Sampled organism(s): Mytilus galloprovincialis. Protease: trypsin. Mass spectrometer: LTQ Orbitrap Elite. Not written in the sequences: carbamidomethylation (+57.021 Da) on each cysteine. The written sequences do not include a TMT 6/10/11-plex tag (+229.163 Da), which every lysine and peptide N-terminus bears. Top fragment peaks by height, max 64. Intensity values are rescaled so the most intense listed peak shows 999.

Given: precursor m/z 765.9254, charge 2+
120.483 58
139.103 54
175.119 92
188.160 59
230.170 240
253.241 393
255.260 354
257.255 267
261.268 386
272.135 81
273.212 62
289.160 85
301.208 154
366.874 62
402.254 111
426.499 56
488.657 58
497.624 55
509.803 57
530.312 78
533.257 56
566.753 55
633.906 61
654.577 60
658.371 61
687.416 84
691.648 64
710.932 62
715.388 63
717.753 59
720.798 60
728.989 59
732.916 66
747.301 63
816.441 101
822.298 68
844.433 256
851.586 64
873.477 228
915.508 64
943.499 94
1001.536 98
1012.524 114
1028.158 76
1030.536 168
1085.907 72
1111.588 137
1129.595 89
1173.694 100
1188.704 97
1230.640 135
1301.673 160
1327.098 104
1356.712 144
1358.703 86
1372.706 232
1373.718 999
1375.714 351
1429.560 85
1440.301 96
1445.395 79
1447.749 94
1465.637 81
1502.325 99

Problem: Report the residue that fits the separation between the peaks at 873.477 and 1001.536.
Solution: The residue matching the gap of 128.059 is glutamine (Q), residue mass 128.059.

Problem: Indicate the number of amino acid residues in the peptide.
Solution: 12 residues in total.

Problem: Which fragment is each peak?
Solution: y(1) at 175.119 | y(2) at 289.160 | y(6) at 687.416 | y(8) at 873.477 | y(9) at 1001.536 | y(11) at 1230.640 | b(1) at 301.208 | b(2) at 402.254 | b(3) at 530.312 | b(4) at 658.371 | b(5) at 715.388 | b(6) at 844.433 | b(7) at 943.499 | b(8) at 1030.536 | b(9) at 1129.595 | b(11) at 1356.712 | y(2)-NH3 at 272.135 | b(8)-H2O at 1012.524 | b(9)-H2O at 1111.588 | a(1) at 273.212 | a(6) at 816.441 | a(7) at 915.508 | whole tag at 230.170

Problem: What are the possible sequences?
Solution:
1. ATQQGEVSVINR | 0.99